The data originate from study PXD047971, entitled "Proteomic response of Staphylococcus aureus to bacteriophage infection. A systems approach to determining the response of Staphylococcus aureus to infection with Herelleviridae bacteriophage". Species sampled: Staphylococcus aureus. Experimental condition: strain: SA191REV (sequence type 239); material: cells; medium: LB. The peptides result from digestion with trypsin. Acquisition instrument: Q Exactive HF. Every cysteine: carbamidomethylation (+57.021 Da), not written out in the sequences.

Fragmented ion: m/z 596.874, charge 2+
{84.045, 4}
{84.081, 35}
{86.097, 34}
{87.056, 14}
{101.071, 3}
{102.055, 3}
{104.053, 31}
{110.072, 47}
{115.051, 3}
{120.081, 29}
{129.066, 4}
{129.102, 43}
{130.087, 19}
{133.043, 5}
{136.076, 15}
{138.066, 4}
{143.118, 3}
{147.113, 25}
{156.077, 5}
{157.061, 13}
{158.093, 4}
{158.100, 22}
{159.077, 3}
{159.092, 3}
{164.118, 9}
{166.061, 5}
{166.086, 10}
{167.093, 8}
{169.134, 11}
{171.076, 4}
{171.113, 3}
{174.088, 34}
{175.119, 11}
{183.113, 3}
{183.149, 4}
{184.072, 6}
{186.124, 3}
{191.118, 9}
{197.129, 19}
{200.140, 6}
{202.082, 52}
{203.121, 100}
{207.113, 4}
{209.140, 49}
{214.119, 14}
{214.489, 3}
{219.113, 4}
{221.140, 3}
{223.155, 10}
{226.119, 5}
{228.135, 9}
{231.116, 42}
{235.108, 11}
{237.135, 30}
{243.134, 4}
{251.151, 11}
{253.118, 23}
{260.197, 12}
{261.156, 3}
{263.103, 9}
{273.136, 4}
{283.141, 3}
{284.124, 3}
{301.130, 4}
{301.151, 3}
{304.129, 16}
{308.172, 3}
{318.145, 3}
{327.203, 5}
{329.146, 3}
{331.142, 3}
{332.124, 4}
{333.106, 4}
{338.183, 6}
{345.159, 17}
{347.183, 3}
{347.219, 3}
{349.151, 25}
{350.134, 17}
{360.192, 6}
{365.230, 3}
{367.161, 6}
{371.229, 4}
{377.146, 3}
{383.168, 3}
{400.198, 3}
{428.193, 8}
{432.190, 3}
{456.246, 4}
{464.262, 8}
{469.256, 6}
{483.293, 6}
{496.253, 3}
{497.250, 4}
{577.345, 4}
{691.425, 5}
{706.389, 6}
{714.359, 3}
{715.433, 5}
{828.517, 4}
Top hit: KVHINVIEIK (90%)
Theoretical neutral mass: 1191.7339 Da; Matched intensity: 23%; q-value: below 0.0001; Taxon: Staphylococcus aureus; Neutral mass: 1191.733 Da
Annotated peaks:
mz,ion
84.045,immonium E-18
84.081,immonium K-17
86.097,immonium L/I
87.056,immonium N
102.055,immonium E
110.072,immonium H
129.102,y1-18
130.087,y1-17
147.113,y1
260.197,y2
347.219,b3-18
365.230,b3
371.229,y3-18
483.293,y8(2+)
691.425,b6
715.433,y6
828.517,y7